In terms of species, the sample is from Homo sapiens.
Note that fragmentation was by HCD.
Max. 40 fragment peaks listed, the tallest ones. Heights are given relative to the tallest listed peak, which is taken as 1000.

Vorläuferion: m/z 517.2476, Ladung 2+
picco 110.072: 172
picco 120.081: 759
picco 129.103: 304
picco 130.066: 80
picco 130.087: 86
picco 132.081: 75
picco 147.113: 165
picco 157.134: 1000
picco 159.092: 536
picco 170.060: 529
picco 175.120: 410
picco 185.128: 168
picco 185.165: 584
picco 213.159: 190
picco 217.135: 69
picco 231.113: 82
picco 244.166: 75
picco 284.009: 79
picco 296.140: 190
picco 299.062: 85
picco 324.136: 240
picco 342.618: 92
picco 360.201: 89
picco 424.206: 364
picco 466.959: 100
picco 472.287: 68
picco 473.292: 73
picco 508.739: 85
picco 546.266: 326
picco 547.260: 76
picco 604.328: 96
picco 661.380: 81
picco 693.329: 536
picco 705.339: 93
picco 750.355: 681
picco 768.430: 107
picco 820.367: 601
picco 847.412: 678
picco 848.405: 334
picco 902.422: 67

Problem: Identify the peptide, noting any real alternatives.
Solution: WPGFGENAR (confidence 99%)

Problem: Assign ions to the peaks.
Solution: 175.120 is y1 +R, 360.201 is y3 +NA, 546.266 is y5 +GE, 693.329 is y6 +F, 750.355 is y7 +G, 847.412 is y8 +P, 424.206 is y8++, 508.739 is prec-NH3++, 120.081 is Imm-F, 159.092 is Imm-W